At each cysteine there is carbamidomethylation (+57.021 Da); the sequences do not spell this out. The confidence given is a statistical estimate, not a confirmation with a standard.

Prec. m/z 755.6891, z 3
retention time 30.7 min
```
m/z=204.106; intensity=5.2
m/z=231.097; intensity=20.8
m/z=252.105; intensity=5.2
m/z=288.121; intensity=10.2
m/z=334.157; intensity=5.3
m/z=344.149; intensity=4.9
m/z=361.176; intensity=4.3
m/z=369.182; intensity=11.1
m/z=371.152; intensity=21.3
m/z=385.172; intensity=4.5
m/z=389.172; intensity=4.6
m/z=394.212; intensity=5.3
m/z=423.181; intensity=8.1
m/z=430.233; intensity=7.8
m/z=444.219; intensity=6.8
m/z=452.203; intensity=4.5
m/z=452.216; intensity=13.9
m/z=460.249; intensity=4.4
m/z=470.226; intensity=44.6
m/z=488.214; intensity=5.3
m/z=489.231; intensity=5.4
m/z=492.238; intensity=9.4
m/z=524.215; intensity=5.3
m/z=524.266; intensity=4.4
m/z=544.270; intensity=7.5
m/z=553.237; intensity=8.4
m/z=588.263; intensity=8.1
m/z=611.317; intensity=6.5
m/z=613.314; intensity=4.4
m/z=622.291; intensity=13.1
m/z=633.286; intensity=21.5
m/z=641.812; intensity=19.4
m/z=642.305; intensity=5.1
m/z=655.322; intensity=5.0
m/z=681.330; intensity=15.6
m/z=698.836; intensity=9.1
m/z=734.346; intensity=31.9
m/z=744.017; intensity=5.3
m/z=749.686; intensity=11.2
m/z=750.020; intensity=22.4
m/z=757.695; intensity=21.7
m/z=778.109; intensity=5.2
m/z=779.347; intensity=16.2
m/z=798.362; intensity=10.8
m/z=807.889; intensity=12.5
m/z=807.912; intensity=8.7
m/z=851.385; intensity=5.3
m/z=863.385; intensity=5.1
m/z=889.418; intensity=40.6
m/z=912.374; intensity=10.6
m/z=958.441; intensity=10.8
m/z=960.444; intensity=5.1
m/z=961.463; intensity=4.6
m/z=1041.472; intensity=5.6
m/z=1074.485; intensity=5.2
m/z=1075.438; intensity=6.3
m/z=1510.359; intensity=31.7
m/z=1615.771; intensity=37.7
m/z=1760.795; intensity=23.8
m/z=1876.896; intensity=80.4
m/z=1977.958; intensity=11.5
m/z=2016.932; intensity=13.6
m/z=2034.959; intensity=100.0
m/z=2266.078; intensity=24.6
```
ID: TEGTVYFANGPAVNYHNAPDK (near certain)
Mods: none
Monoisotopic mass: 2264.0498 Da
Intensity explained: 61%
Bonds covered: 12 of 20
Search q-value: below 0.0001
From protein: Long-chain-fatty-acid--CoA ligase (CCNA_00993, A0A0H3C678)
Location: 349-369
Organism: Caulobacter vibrioides
Residues whose order the peaks leave open: T1-E2, G10-V13, N14-Y15, A18-K21
Peak labels: b2 at 231.097, b3 at 288.121, b4-H2O at 371.152, b4 at 389.172, y4 at 430.233, b5-H2O at 470.226, y5 at 544.270, b6-H2O at 633.286, y12++ at 641.812, y6 at 681.330, y13++ at 698.836, y14++ at 734.346, precursor-H2O+++ at 749.686, precursor-NH3+++ at 750.020, b7 at 798.362, y15++ at 807.889, b8-H2O at 851.385, y16++ at 889.418, y8 at 958.441, y16-NH3 at 1760.795, y17 at 1876.896, y18 at 1977.958, y19-H2O at 2016.932, y19 at 2034.959

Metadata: Organism: Caulobacter vibrioides NA1000. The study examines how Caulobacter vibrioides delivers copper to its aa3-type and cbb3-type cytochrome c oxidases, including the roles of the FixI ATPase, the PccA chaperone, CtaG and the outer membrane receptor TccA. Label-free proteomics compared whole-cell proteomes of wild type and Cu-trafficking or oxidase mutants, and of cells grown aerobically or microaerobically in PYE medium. Sample conditions: strain: NA1000; material: whole cells. The enzyme used for digestion was trypsin. The mass spectrometer was timsTOF Pro.